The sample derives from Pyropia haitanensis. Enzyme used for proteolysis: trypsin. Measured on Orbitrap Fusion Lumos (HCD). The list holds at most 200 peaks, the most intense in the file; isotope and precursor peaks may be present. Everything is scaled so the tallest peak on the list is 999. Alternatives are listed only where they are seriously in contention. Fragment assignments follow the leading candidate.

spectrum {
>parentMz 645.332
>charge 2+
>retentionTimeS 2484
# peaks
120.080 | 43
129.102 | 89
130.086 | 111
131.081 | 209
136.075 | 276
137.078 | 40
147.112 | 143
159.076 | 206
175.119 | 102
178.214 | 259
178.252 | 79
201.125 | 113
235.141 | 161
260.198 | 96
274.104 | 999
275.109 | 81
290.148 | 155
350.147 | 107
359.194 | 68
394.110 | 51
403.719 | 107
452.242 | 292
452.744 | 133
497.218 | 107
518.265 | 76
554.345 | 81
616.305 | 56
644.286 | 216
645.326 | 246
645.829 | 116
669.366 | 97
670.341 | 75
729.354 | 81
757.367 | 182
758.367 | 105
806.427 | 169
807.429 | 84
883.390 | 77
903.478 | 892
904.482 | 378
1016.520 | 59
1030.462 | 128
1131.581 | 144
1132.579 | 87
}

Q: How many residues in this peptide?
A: The peptide is 11 residues long.

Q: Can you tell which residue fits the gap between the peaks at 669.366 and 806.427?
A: Between the peaks lies a gap of 137.061, matching histidine (H), for which the residue mass is 137.059.

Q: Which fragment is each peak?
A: 120.08 [imm(F)], 129.10 [y1-H2O], 130.09 [y1-NH3], 131.08 [a2], 147.11 [y1], 159.08 [b2], 260.20 [y2], 274.10 [b3], 275.11 [b3 isotope], 350.15 [internal PHD], 403.72 [y6++], 452.24 [y7++], 452.74 [y7++ isotope], 497.22 [internal PHDF], 554.35 [y4], 644.29 [internal PHDFF], 669.37 [y5], 757.37 [internal PHDFFL], 758.37 [internal PHDFFL isotope], 806.43 [y6], 807.43 [y6 isotope], 883.39 [b8], 903.48 [y7], 904.48 [y7 isotope], 1030.46 [b9], 1131.58 [y9], 1132.58 [y9 isotope]

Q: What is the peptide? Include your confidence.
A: SADLPHDFFLK (prob. 99%)

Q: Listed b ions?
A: b2, b3, b8 and b9.